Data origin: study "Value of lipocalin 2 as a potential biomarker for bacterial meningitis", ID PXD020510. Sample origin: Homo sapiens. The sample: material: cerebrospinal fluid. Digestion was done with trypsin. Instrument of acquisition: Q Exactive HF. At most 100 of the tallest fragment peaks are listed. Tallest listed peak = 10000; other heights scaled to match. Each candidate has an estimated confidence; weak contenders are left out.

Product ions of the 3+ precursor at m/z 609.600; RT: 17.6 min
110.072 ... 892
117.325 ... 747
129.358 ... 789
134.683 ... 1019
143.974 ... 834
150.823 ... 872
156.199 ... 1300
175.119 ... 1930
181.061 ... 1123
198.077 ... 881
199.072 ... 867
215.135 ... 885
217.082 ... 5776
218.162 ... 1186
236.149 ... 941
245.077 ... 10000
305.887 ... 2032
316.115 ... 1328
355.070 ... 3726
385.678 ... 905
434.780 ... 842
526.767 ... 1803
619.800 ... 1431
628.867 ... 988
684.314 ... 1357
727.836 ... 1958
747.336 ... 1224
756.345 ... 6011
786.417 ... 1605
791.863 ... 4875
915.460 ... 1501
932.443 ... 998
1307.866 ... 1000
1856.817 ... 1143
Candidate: DEAGSEADHEGTHSTKR [near certain]
Formula: C71H111N25O32
Calculated mass: 1825.7827 Da
Explained intensity: 64%
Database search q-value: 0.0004
Protein match: Fibrinogen alpha chain (FGA, P02671)
Species: Homo sapiens
Termini: one end was not made by the enzyme
Residues the ladder does not order: D1-E2, A7-D8, G11-K16
Marked peaks: 175.119 y1; 786.417 y7; 915.460 y8; 526.767 y9++; 619.800 y11++; 684.314 y12++; 727.836 y13++; 756.345 y14++; 791.863 y15++; 245.077 b2; 316.115 b3; 747.336 y14-H2O++; 217.082 a2; 110.072 imm. H